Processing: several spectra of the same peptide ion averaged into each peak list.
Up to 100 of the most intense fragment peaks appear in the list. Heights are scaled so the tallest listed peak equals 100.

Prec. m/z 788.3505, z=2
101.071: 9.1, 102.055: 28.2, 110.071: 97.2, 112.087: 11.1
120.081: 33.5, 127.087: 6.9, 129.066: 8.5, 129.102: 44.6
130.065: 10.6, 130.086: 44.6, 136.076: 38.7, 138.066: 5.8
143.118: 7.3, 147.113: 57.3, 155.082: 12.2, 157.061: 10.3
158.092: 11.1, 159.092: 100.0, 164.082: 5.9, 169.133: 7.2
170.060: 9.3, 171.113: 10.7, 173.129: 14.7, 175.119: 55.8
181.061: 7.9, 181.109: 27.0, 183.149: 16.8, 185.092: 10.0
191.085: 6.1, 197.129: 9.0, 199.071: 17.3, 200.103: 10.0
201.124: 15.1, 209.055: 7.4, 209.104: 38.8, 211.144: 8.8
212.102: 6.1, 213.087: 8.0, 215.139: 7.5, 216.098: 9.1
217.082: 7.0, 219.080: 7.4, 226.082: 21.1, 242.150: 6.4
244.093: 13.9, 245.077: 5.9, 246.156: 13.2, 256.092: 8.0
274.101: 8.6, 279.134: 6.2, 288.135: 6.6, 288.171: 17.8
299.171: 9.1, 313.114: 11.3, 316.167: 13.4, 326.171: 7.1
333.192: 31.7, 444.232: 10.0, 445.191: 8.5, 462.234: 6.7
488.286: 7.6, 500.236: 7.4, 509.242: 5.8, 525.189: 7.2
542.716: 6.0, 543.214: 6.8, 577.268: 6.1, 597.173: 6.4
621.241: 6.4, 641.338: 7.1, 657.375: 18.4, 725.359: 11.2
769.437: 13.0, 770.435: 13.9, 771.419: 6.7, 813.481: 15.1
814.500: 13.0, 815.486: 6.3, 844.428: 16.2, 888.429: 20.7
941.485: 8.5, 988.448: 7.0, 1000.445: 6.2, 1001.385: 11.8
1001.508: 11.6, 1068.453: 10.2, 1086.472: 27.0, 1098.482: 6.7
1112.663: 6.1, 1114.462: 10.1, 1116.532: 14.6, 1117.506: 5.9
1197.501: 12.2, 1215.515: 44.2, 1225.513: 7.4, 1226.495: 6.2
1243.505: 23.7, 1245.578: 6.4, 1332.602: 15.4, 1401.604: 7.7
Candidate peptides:
1. ENSEDIYAGIEWK + a sodium ion in place of a proton (+21.982 Da) (site open) [very high]
Protein: Isocitrate dehydrogenase [NADP] (icd, P08200)
Taxon: Escherichia coli
Assigned peaks: 147.113 [y1+]; 333.192 [y2+]; 462.234 [y3+]; 1116.532 [y9+]; 1245.578 [y10+]; 1332.602 [y11+]; 244.093 [b2+]; 597.173 [b5+]; 1001.385 [b9+]; 1114.462 [b10+]; 1243.505 [b11+]; 129.102 [y1-H2O+]; 130.086 [y1-NH3+]; 316.167 [y2-NH3+]; 444.232 [y3-H2O+]; 226.082 [b2-H2O+]; 313.114 [b3-H2O+]; 1225.513 [b11-H2O+]; 1226.495 [b11-NH3+]; 102.055 [a1+]; 216.098 [a2+]; 1086.472 [a10+]; 1215.515 [a11+]; 242.150 [int. AGI]; 543.214 [int. ED[Cation:Na]IY]; 136.076 [imm(Y)]; 159.092 [imm(W)]

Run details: This one is from Escherichia coli. Ion dissociation was performed by HCD.